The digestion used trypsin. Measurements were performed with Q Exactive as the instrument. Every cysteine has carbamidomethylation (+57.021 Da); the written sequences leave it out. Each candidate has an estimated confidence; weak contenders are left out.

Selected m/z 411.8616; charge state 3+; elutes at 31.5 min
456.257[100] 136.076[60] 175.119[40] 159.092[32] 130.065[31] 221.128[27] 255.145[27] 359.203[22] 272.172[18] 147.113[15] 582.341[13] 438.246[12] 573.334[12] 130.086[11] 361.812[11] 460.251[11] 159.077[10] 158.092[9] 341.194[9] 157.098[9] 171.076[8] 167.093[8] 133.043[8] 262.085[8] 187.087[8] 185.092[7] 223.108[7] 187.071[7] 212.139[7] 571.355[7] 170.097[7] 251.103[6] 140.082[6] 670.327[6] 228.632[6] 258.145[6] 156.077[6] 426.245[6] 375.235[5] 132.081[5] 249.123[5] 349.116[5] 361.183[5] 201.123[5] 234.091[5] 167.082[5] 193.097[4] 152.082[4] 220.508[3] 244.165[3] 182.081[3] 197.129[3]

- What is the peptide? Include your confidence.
  CTSSGWVPSPR
Confidence in the match: secure, 99%

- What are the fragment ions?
  a1 = 133.04, internal PS-28 = 157.10, y1-17 = 158.09, imm W = 159.09, internal PS-18 = 167.08, y1 = 175.12, internal PS = 185.09, internal VP = 197.13, y4(2+) = 228.63, a2 = 234.09, y2-17 = 255.15, b2 = 262.09, y2 = 272.17, y3-18 = 341.19, b3 = 349.12, y3 = 359.20, y4-18 = 438.25, y4 = 456.26